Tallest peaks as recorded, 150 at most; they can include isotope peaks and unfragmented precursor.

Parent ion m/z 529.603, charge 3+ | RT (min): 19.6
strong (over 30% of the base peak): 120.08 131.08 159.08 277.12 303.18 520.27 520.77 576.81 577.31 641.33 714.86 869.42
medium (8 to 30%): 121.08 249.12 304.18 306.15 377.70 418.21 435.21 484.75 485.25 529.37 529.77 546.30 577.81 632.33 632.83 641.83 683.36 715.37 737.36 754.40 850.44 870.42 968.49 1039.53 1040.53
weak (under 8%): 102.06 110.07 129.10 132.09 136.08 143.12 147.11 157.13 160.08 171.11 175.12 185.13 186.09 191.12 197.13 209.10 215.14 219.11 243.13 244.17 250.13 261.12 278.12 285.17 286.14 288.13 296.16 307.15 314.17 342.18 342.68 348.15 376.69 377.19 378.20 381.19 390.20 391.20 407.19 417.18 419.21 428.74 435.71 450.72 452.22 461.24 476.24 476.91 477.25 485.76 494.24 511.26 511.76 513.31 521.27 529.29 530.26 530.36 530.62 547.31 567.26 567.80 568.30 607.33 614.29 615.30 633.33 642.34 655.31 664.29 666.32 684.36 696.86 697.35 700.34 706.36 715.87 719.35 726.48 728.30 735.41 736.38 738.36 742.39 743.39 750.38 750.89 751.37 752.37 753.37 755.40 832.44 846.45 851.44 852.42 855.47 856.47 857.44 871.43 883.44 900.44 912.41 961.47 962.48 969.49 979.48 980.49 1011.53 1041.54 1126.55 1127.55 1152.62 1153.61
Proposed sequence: SAFEIAVDAHKDQR (confidence 99%)
Mods: none
Formula: C68H107N21O23
Intensity explained: 83%
Bond coverage: 13 of 13
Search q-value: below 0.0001
Protein match: (P)ppGpp synthetase I, SpoT/RelA (Celly_0277, F0RH74)
Annotated peaks: y1 at 175.12; y2 at 303.18; y3 at 418.21; y4 at 546.30; y5 at 683.36; y5++ at 342.18; y6 at 754.40; y6++ at 377.70; y7 at 869.42; y7++ at 435.21; y8 at 968.49; y8++ at 484.75; y9 at 1039.53; y9++ at 520.27; y10 at 1152.62; y10++ at 576.81; y11++ at 641.33; y12++ at 714.86; y12+++ at 476.91; y13++ at 750.38; b2 at 159.08; b3 at 306.15; y2-H2O at 285.17; y6-H2O at 736.38; y9-H2O++ at 511.26; y10-H2O++ at 567.80; y11-H2O++ at 632.33; y12-NH3++ at 706.36; b3-H2O at 288.13; b4-H2O at 417.18; a2 at 131.08; internal AV-CO at 143.12; internal IA-CO at 157.13; internal AV at 171.11; internal IA at 185.13; internal AF-CO at 191.12; internal AH at 209.10; internal EI-CO at 215.14; internal AF at 219.11; internal EI at 243.13; internal FE-CO at 249.12; internal FE at 277.12; internal AVD at 286.14; internal EIA-H2O at 296.16; internal EIA at 314.17; internal AFE at 348.15; internal HKD at 381.19; internal FEI at 390.20; internal DAHK at 452.22; internal AFEI at 461.24; immonium E at 102.06; immonium H at 110.07; immonium F at 120.08; immonium F M+1 at 121.08; a2 M+1 at 132.09; b2 M+1 at 160.08; internal FE-CO M+1 at 250.13; internal FE M+1 at 278.12; y2 M+1 at 304.18; b3 M+1 at 307.15; y5++ M+1 at 342.68; y6++ M+1 at 378.20; y3 M+1 at 419.21; y7++ M+1 at 435.71; y12+++ M+1 at 477.25; y8++ M+1 at 485.25; y8++ M+2 at 485.76; y9++ M+1 at 520.77; y9++ M+2 at 521.27; y4 M+1 at 547.31; y10-H2O++ M+1 at 568.30; y10++ M+1 at 577.31; y10++ M+2 at 577.81; y11-H2O++ M+1 at 632.83; y11-H2O++ M+2 at 633.33; y11++ M+1 at 641.83; y11++ M+2 at 642.34; y5 M+1 at 684.36; y12++ M+1 at 715.37; y12++ M+2 at 715.87; y6 M+1 at 755.40; y7 M+1 at 870.42; y7 M+2 at 871.43; y8 M+1 at 969.49; y9 M+1 at 1040.53; y9 M+2 at 1041.54

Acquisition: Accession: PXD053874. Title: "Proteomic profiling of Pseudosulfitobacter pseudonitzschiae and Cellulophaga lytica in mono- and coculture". Species in the dataset: Cellulophaga lytica and Pseudosulfitobacter pseudonitzschiae. Conditions of this sample: material: cells from agar colonies; medium: RMAR agar (1.2% agar). Proteins were proteolysed with trypsin. Mass spectrometer Orbitrap Exploris 480, fragmentation HCD.